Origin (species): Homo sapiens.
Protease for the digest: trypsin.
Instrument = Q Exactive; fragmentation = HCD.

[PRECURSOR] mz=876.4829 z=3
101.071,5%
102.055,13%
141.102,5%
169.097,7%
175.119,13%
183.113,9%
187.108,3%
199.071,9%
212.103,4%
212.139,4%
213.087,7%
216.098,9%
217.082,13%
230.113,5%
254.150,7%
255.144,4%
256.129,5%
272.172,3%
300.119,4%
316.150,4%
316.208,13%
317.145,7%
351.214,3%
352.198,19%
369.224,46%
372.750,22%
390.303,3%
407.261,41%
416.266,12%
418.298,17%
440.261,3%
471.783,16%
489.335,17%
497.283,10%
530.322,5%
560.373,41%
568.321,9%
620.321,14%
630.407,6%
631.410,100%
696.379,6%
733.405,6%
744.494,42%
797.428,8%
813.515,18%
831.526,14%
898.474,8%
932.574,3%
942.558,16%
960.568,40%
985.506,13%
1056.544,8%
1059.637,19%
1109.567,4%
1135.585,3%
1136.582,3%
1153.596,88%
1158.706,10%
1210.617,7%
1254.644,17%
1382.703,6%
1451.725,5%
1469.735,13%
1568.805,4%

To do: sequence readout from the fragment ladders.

The precursor, m/z 876.4829 with charge state 3+, has neutral mass 2626.427 Da.

Beginning at water plus a proton (19.018), read the y ions from the C-terminus:
y1 175.119: +156.101 = R
y2 272.172: +97.053 = P
y3 369.224: +97.052 = P
y4 440.261: +71.037 = A
y5 497.283: +57.022 = G
y6 568.321: +71.038 = A
y7 696.379: +128.058 = Q
y8 797.428: +101.049 = T
y9 898.474: +101.046 = T
y10 985.506: +87.032 = S
y11 1056.544: +71.038 = A
y12 1153.596: +97.052 = P
y13 1254.644: +101.048 = T
y14 1382.703: +128.059 = Q
y15 1469.735: +87.032 = S
y16 1568.805: +99.070 = V
Spacing between the final y ion and MH+: 1058.63 = unidentified residues

b series from the N-terminal end, starting value H+ (1.007):
b1 418.298: +417.291 = L/I with the terminal +304.21
b2 489.335: +71.037 = A
b3 560.373: +71.038 = A
b4 631.410: +71.037 = A
b5 744.494: +113.084 = L/I
b6 831.526: +87.032 = S
b7 960.568: +129.042 = E
b8 1059.637: +99.069 = V
b9 1158.706: +99.069 = V

[TMTpro]-LAAAISEVVSQTPASTTQAGAPPR, calculated mass 2626.425 Da, is the peptide that was matched. The masses do not tell L from I, so that choice is not read from the ladders.

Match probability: 99%
Annotated peaks: 631.410 = b4; 1153.596 = y12; 369.224 = y3; 744.494 = b5; 560.373 = b3; 960.568 = b7; 1059.637 = b8; 352.198 = y3-NH3; 813.515 = b6-H2O; 489.335 = b2; 418.298 = b1; 1254.644 = y13; 942.558 = b7-H2O; 831.526 = b6; 102.055 = imm E; 175.119 = y1; 985.506 = y10; 1469.735 = y15; 217.082 = int. SE; 497.283 = y5; 1158.706 = b9; 216.098 = int. SQ; 199.071 = int. SE-H2O; 568.321 = y6; 797.428 = y8; 1056.544 = y11; 898.474 = y9; 317.145 = int. SQT; 169.097 = int. PA; 696.379 = y7; 1382.703 = y14; 141.102 = int. PA-CO; 101.071 = imm Q; 256.129 = int. PAS; 230.113 = int. QT; 1451.725 = y15-H2O; 212.103 = int. QT-H2O; 316.150 = int. SEV; 1568.805 = y16; 255.144 = y2-NH3; 932.574 = a7; 351.214 = y3-H2O; 440.261 = y4; 1136.582 = y12-H2O iso1; 1135.585 = y12-H2O; 390.303 = a1; 187.108 = int. VS; 272.172 = y2